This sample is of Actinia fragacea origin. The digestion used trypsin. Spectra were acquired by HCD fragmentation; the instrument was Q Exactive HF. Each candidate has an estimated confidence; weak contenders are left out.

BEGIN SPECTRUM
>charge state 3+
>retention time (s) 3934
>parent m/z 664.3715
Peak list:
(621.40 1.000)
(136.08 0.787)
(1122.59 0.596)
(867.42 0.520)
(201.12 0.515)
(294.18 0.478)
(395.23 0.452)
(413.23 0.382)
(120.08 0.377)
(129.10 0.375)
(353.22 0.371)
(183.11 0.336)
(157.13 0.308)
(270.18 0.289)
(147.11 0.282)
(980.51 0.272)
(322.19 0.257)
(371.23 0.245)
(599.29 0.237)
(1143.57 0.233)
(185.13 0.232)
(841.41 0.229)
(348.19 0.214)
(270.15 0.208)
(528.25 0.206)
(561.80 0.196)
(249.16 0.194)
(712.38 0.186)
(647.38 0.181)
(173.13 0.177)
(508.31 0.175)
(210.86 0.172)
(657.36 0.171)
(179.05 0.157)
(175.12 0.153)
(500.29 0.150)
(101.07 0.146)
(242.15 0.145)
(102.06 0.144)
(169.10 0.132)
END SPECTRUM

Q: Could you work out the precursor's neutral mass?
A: Using (m/z − 1.00728) × 3, the mass is 1990.093 Da.

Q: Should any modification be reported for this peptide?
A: Yes, the peptide carries deamidation on N15.

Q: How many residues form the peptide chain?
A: Number of residues: 18.

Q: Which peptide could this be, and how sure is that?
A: ISSIQQIVPALELAN(deam)THR (99%)

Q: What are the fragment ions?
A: {"101.07": "immonium Q", "102.06": "immonium E", "173.13": "a(2)", "175.12": "y(1)", "183.11": "b(2)-H2O", "201.12": "b(2)", "270.15": "b(3)-H2O", "413.23": "y(3)", "528.25": "y(4)", "561.80": "y(10)++", "599.29": "y(5)", "657.36": "b(6)", "712.38": "y(6)", "841.41": "y(7)", "1122.59": "y(10)"}